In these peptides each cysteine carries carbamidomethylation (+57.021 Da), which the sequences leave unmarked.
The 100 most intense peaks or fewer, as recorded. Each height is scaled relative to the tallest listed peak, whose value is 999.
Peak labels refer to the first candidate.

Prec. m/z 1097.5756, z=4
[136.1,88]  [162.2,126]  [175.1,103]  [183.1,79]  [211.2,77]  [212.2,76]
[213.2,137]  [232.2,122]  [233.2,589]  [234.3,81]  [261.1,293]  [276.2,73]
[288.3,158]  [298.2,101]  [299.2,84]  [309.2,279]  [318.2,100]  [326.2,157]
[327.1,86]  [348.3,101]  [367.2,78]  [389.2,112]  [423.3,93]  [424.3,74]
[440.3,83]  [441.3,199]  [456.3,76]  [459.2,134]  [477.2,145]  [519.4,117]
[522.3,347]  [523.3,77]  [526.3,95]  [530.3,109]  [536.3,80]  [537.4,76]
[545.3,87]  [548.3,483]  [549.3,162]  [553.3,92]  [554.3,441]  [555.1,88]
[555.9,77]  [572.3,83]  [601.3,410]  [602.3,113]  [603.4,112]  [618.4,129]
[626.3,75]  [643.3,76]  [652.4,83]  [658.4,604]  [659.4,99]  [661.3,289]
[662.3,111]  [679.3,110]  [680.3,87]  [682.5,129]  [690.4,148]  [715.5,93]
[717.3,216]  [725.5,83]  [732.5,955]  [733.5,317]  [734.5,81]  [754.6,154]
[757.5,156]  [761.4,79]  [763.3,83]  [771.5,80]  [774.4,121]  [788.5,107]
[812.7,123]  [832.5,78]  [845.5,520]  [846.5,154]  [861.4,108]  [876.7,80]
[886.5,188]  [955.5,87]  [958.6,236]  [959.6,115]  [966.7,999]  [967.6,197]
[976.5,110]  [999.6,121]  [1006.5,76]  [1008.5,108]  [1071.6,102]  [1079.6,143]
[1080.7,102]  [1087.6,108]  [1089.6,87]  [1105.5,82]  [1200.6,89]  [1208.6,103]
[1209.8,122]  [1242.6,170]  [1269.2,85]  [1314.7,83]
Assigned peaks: 175.1 -> y1; 288.3 -> y2; 213.2 -> y3(2+); 522.3 -> y4; 318.2 -> y5(2+); 732.5 -> y6; 367.2 -> y6(2+); 1008.5 -> y8; 1079.6 -> y9; 1208.6 -> y10; 261.1 -> b2; 348.3 -> b3; 477.2 -> b4; 548.3 -> b5; 661.3 -> b6; 774.4 -> b7; 1209.8 -> b11; 618.4 -> y5-NH3; 715.5 -> y6-NH3; 459.2 -> b4-H2O; 530.3 -> b5-H2O; 643.3 -> b6-H2O; 233.2 -> a2; 423.3 -> y7(2+) or b8(2+); 845.5 -> b8 or y7; 136.1 -> immonium Y; 523.3 -> y4 iso1; 549.3 -> b5 iso1; 662.3 -> b6 iso1; 733.5 -> y6 iso1; 1080.7 -> y9 iso1
Best hit: (+26.02)-AYSEALIAQHVTGTGVINPDLYNALVDNNVEAYLPLPHLR (probable)
Precursor error: +1.9 ppm
Matched intensity: 40%
Cleavages seen: 16 of 39
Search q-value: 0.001
From protein: Uncharacterized protein (SPN3US_0201, G5DEU4)
Location: 29-68
Taxon: Salmonella phage
Observed mass: 4386.273 Da

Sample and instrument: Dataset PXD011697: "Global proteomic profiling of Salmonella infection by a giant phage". The sample analysed here came from Salmonella phage SPN3US. Sample details: material: cells; medium: M9CA medium with glucose. Digestion enzyme: trypsin. Tandem mass spectra were obtained on Orbitrap Fusion Lumos. The fragment scans are low resolution (about ±0.5 m/z).